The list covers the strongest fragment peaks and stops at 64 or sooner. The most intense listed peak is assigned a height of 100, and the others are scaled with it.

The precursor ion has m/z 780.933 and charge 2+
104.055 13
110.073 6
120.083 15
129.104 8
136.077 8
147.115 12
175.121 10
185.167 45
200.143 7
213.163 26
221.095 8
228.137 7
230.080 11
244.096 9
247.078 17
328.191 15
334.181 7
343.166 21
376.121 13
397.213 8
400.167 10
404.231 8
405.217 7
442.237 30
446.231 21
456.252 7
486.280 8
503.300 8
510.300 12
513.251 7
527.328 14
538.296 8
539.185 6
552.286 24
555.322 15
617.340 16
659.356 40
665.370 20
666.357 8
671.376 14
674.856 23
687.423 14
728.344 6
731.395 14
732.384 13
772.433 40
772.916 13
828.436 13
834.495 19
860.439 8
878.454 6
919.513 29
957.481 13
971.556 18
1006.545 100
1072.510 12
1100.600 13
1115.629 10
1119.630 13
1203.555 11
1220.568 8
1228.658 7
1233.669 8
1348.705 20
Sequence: VLDNISFIGRPSDK
Assignment confidence: confident, 99%
Bonds covered: 9 of 13
From protein: ABC transporter ATP-binding protein uup (C122C_1220, A0A9Q3SY30)
Peak labels: immonium F at 120.083; y1-H2O at 129.104; y1 at 147.115; a2 at 185.167; internal-NI-CO at 200.143; b2 at 213.163; internal-NI at 228.137; internal-DN at 230.080; b3 at 328.191; internal-LDN at 343.166; internal-SFIG at 405.217; b4 at 442.237; y4 at 446.231; internal-LDNI at 456.252; a5 at 527.328; b5-NH3 at 538.296; b5 at 555.322; y11++ at 617.340; y6 at 659.356; y12++ at 674.856; y13++ at 731.395; y8 at 919.513; y9 at 1006.545; b10 at 1115.629; y10 at 1119.630; y11 at 1233.669; y12 at 1348.705
Probable co-eluting peptide: GYLQEHFAIVGTAR, 2+, precursor 781.42. Ions: y1 at 175.121; b2 at 221.095; b3 at 334.181; y4 at 404.231; y5 at 503.300; y7 at 687.423; b6 at 728.344; y8 at 834.495; y9 at 971.556; y10 at 1100.600; y11 at 1228.658

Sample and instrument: Conditions of this sample: material: bacterial cells; medium: meat simulation medium; time: exponential growth phase. The protease used was trypsin. Fragment spectra were generated by HCD and measured on Q Exactive HF-X.